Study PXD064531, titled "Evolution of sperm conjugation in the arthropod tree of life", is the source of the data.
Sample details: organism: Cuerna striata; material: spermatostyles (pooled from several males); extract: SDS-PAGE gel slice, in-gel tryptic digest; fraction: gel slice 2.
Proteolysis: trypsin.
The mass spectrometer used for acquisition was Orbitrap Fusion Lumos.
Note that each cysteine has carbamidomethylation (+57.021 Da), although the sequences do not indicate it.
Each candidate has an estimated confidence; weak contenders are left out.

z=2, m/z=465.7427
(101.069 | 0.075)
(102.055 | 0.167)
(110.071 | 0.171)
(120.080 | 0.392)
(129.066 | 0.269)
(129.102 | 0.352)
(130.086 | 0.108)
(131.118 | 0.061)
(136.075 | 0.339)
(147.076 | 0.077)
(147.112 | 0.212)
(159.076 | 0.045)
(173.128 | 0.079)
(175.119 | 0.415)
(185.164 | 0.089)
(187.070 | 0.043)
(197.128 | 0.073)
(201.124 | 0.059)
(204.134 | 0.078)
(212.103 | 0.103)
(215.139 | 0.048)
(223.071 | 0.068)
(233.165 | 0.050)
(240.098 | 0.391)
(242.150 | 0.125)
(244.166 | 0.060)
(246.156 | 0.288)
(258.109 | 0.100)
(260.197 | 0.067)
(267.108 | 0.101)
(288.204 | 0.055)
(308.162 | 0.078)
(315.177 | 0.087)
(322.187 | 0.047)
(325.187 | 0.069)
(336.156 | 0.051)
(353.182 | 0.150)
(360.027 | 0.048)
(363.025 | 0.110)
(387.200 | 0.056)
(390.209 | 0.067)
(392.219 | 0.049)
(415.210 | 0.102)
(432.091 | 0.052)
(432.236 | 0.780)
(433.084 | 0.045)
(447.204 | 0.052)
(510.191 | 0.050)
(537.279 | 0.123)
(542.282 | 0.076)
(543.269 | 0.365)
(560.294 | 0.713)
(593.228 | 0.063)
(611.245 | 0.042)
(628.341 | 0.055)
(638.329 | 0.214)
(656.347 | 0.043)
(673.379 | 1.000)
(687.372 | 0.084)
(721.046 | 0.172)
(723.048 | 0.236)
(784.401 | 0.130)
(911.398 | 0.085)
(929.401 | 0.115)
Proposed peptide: EQLQWAR
Confidence: very high
Modifications: none | Calculated monoisotopic mass: 929.4719 Da | Intensity explained: 47% | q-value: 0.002
Matched peaks: 102.055 -> a1, 175.119 -> y1, 240.098 -> b2-H2O, 242.150 -> internal-QL, 246.156 -> y2, 258.109 -> b2, 353.182 -> b3-H2O, 415.210 -> y3-NH3, 432.236 -> y3, 542.282 -> y4-H2O, 543.269 -> y4-NH3, 560.294 -> y4, 656.347 -> y5-NH3, 673.379 -> y5